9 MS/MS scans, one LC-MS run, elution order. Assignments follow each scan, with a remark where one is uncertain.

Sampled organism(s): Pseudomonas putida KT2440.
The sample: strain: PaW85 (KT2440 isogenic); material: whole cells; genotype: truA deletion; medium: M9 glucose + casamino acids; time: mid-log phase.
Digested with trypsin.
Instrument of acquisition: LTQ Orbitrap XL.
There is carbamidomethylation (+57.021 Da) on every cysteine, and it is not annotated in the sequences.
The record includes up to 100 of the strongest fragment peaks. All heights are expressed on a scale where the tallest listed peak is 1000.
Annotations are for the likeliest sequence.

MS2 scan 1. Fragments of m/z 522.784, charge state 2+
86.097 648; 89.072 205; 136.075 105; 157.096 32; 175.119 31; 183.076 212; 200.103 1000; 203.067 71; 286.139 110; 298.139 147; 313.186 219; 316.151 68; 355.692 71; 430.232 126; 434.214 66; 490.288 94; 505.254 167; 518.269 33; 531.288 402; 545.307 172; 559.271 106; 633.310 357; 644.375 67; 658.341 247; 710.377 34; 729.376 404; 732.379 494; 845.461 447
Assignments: 86.097 -> imm(L/I), 175.119 -> y(1), 183.076 -> b(2)-NH3, 200.103 -> b(2), 313.186 -> b(3), 434.214 -> y(4), 505.254 -> y(5), 633.310 -> y(6), 732.379 -> y(7), 845.461 -> y(8)
Possible identities:
1. AQIVQAGMAR - 99%
Backbone bonds with an ion: 6 of 9 | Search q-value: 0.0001 | Species: Pseudomonas putida | Stretches of unproven order: A1-Q2, G7-A9
Another precursor seems to contribute: DSLAVEGPEK (2+, m/z 522.76): 203.067 -> b(2), 316.151 -> b(3), 559.271 -> y(5), 658.341 -> y(6), 729.376 -> y(7)

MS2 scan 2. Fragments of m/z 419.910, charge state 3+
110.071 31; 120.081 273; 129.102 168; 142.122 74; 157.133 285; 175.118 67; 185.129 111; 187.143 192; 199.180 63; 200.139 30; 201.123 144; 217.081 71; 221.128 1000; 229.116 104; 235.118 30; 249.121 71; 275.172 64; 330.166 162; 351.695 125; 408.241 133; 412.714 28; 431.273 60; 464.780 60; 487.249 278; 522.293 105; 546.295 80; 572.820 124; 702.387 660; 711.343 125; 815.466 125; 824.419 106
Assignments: 175.118 -> y(1), 187.143 -> a(2), 330.166 -> b(3), 351.695 -> y(6)^2, 408.241 -> y(7)^2, 431.273 -> y(3), 464.780 -> y(8)^2, 522.293 -> y(9)^2, 546.295 -> y(4), 572.820 -> y(10)^2, 702.387 -> y(6), 815.466 -> y(7)
Possible identities:
1. LTDLIGVDKQR - 99%
Backbone bonds with an ion: 8 of 10 | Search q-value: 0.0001 | Species: Pseudomonas putida | Stretches of unproven order: G6-V7, K9-Q10
Another precursor seems to contribute: TFAIISHPDAGK (3+, m/z 419.56): 249.121 -> b(2), 275.172 -> y(3), 487.249 -> y(5), 711.343 -> y(7), 824.419 -> y(8)

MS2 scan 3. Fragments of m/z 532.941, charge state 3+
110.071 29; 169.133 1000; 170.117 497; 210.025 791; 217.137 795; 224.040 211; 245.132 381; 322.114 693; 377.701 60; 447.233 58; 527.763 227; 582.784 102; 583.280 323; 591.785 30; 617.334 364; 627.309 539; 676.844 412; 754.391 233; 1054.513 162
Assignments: 110.071 -> imm(H), 217.137 -> a(2), 245.132 -> b(2), 377.701 -> y(7)^2, 447.233 -> y(4), 527.763 -> y(10)^2, 582.784 -> y(11)-H2O^2, 591.785 -> y(11)^2, 617.334 -> y(6), 627.309 -> y(12)^2, 676.844 -> y(13)^2, 754.391 -> y(7), 1054.513 -> y(10)
Possible identities:
1. LMVAQGGWHGLGNTR - 99%
Backbone bonds with an ion: 7 of 14 | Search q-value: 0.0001 | Species: Pseudomonas putida | Stretches of unproven order: L1-M2, G6-W8, G10-L11, G12-R15

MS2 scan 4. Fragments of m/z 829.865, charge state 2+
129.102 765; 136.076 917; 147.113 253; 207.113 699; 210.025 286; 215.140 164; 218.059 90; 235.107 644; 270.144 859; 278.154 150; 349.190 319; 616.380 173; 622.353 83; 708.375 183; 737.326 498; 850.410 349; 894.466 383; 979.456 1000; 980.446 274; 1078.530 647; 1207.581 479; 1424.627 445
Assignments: 129.102 -> y(1)-H2O, 136.076 -> imm(Y), 147.113 -> y(1), 207.113 -> a(2), 218.059 -> int(GC), 235.107 -> b(2), 278.154 -> y(2), 349.190 -> y(3), 737.326 -> y(6), 850.410 -> y(7), 979.456 -> y(8), 1078.530 -> y(9), 1207.581 -> y(10), 1424.627 -> y(12)
Possible identities:
1. YAGCEVEICEVAMK - 99%
Backbone bonds with an ion: 9 of 13 | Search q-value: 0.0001 | Species: Pseudomonas putida | Stretches of unproven order: Y1-A2, G3-C4, C9-V11

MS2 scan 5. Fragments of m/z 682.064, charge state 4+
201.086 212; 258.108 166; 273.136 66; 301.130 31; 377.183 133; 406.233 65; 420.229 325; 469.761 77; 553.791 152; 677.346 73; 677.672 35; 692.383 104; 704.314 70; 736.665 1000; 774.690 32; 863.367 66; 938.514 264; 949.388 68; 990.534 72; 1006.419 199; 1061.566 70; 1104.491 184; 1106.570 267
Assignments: 201.086 -> b(2), 258.108 -> b(3), 704.314 -> y(21)^3, 736.665 -> y(22)^3, 863.367 -> y(16)^2, 949.388 -> y(8), 1006.419 -> y(9), 1104.491 -> y(22)^2
Possible identities:
1. AEGFLPGGASLHGVMSAHGPDAETCEK - 90%
Backbone bonds with an ion: 7 of 26 | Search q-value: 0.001 | Species: Pseudomonas putida | Stretches of unproven order: A1-E2, F4-L5, G7-L11, H12-H18, P20-K27

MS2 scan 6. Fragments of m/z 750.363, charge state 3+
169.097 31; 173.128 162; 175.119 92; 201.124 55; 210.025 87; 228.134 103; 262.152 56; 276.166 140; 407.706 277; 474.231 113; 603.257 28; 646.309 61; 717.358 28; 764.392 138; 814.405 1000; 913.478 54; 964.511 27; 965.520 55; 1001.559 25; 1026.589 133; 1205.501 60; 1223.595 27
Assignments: 169.097 -> int(PA), 173.128 -> a(2), 175.119 -> y(1), 201.124 -> b(2), 407.706 -> y(7)^2, 646.309 -> y(5), 717.358 -> y(6), 814.405 -> y(7), 913.478 -> y(8), 1205.501 -> b(12)-H2O
Possible identities:
1. SIGDGQGETYNTLVPAIENDR - 90%
Backbone bonds with an ion: 6 of 20 | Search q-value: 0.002 | Species: Pseudomonas putida | Stretches of unproven order: S1-I2, G3-L13, I17-D20

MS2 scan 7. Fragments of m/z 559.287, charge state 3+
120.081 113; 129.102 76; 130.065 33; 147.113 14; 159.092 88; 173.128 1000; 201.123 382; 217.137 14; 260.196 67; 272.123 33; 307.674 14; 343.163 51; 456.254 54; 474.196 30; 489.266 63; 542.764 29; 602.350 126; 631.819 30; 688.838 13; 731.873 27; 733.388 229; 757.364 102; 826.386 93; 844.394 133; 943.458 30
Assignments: 129.102 -> y(1)-H2O, 147.113 -> y(1), 159.092 -> imm(W), 260.196 -> y(2), 343.163 -> int(IND), 456.254 -> b(4), 489.266 -> y(4), 602.350 -> y(5), 733.388 -> y(6), 757.364 -> b(6), 826.386 -> b(7)-H2O, 844.394 -> b(7), 943.458 -> b(8)
Possible identities:
1. ARDLWDSVMINDLK - 99%
Backbone bonds with an ion: 8 of 13 | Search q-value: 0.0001 | Species: Pseudomonas putida | Stretches of unproven order: A1-L4, W5-D6, N11-D12

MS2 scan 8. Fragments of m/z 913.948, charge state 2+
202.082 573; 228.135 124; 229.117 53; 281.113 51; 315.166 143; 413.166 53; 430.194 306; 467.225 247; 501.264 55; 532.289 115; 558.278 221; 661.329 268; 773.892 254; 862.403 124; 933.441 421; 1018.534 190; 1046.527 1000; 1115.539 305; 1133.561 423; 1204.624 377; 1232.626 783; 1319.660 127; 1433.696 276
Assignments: 202.082 -> int(SN), 228.135 -> int(NL), 229.117 -> int(LD), 281.113 -> y(2), 315.166 -> int(SNL), 430.194 -> int(SNLD), 467.225 -> b(8)^2, 532.289 -> b(4), 558.278 -> b(10)-H2O^2, 661.329 -> b(5), 773.892 -> b(14)^2, 862.403 -> b(7), 933.441 -> b(8), 1018.534 -> a(9), 1046.527 -> b(9), 1115.539 -> b(10)-H2O, 1133.561 -> b(10), 1204.624 -> a(11), 1232.626 -> b(11), 1319.660 -> b(12), 1433.696 -> b(13)
Possible identities:
1. RDFIESNALSVSNLDF - 99%
Backbone bonds with an ion: 10 of 15 | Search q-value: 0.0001 | Species: Pseudomonas putida | Stretches of unproven order: R1-I4, S6-N7, D15-F16

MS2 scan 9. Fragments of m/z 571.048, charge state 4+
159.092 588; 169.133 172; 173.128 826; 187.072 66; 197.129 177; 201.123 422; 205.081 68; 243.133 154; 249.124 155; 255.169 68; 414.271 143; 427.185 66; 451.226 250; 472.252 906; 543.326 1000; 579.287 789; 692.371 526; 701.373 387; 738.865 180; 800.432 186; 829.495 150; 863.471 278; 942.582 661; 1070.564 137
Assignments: 451.226 -> b(4), 579.287 -> b(5), 692.371 -> b(6), 701.373 -> y(5), 738.865 -> y(13)^2, 800.432 -> y(6), 1070.564 -> y(9)
Possible identities:
1. HIEAQILGDSFGNVVHLFER - 45%
2. HIEAQIIGDSFGNVVHLFER - 45%
The I/L forms fit the peaks equally well.